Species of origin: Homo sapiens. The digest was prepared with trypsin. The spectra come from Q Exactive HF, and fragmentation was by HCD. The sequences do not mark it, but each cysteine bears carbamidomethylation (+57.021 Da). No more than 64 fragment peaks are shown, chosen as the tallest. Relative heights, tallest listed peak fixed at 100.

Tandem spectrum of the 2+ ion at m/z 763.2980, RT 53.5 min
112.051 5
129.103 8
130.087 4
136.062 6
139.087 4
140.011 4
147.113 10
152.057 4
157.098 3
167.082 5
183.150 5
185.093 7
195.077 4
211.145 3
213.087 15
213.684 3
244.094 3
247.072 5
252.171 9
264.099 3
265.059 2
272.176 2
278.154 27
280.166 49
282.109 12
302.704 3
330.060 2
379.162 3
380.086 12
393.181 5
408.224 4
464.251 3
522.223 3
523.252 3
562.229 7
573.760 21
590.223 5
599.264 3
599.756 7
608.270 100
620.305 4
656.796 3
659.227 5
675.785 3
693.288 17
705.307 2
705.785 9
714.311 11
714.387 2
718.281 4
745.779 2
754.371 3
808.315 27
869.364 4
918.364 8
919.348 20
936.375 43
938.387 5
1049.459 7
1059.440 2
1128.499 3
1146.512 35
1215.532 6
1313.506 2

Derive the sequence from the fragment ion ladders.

The precursor's neutral mass is 1524.581 Da, given m/z 763.2980 and charge 2+.

Take water plus a proton (19.018) as the start and read the y series from the C-terminus:
y1 147.113: +128.095 = K
y2 278.154: +131.041 = M
y3 393.181: +115.027 = D
y4 522.223: +129.042 = E
y6 693.288: +171.065 = a mass that would fit G + N
y7 808.315: +115.027 = D
y8 936.375: +128.060 = Q
y9 1049.459: +113.084 = L/I
y10 1146.512: +97.053 = P
y11 1313.506: +166.994 = S(+79.97)
Between the last y ion and the whole peptide (MH+): 212.08 = a mass that would fit D + P

With a proton (1.007) as the starting point, the b ladder from the N-terminus reads:
b2 213.087: +212.080 = a mass that would fit D + P
b3 380.086: +166.999 = S(+79.97)
b5 590.223: +210.137 = a mass that would fit L/I + P
b6 718.281: +128.058 = Q

Partial sequence: <gap 212.080>S[Phospho]PLQD<gap 171.065>EDMK. Mass does not tell L from I, so L stands for either.

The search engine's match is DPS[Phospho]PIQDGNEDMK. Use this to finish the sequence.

- DP: calculated 212.080, observed 212.080
- GN: calculated 171.064, observed 171.065
The peptide's calculated mass is 1524.580 Da.

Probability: 0.99
Labelled peaks:
129.103	y1-H2O
130.087	y1-NH3
147.113	y1
183.150	internal PI-CO
185.093	a2
195.077	b2-H2O
211.145	internal PI
213.087	b2
244.094	internal QD
265.059	internal PS[Phospho]
278.154	y2
282.109	b3-H3PO4
379.162	b4-H3PO4
380.086	b3
393.181	y3
522.223	y4
562.229	a5
573.760	y10²⁺
590.223	b5
608.270	y11-H3PO4²⁺
620.305	b6-H3PO4
656.796	y12-H3PO4²⁺
693.288	y6
705.785	y12²⁺
714.311	precursor-H3PO4²⁺
718.281	b6
808.315	y7
918.364	y8-H2O
919.348	y8-NH3
936.375	y8
1049.459	y9
1128.499	y10-H2O
1146.512	y10
1215.532	y11-H3PO4
1313.506	y11